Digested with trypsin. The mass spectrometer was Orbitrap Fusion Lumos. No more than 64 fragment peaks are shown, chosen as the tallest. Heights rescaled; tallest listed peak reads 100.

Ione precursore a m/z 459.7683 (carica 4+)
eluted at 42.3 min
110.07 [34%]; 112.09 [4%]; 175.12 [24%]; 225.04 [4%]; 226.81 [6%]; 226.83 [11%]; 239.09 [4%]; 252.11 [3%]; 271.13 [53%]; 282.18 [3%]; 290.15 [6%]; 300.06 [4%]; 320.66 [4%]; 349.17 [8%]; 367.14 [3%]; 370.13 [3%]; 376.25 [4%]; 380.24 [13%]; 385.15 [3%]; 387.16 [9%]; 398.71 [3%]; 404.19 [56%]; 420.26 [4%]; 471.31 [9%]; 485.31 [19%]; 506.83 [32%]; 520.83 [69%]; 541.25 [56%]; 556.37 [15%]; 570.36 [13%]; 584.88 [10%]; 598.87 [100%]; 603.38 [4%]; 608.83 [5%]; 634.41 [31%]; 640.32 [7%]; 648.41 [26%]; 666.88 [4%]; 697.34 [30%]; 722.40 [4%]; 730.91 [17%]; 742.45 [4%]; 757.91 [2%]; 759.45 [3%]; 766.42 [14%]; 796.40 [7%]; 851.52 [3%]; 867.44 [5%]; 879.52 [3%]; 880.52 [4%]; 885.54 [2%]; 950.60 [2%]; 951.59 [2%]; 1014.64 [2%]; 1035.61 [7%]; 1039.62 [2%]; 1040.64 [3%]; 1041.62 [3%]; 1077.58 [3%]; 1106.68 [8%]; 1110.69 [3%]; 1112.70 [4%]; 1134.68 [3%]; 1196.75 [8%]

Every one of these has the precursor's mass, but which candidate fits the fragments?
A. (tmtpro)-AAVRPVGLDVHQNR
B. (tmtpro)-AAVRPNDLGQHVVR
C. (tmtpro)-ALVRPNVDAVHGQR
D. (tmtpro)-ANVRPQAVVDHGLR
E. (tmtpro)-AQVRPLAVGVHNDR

E
Per candidate, the matched b and y ions number 3 for A, 3 for B, 3 for C, 4 for D and 24 for E.

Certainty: secure, 99%
Explained peaks: {"110.07": "Imm-H", "112.09": "Imm-R-NH3", "175.12": "y1", "252.11": "int. HN", "271.13": "y4²⁺", "282.18": "int. PLA", "290.15": "y2", "320.66": "y5²⁺", "349.17": "y6²⁺", "367.14": "int. HND", "376.25": "b1", "380.24": "b4²⁺", "387.16": "y3-NH3", "398.71": "y7²⁺", "404.19": "y3", "420.26": "b5-NH3²⁺", "485.31": "b6²⁺", "520.83": "b7²⁺", "541.25": "y4", "570.36": "b8²⁺", "598.87": "b9²⁺", "603.38": "b3", "608.83": "y11-NH3²⁺", "640.32": "y5", "648.41": "b10²⁺", "666.88": "y12²⁺", "697.34": "y6", "722.40": "y13-NH3²⁺", "730.91": "y13²⁺", "742.45": "b4-NH3", "796.40": "y7", "867.44": "y8", "1077.58": "y10", "1196.75": "b9"}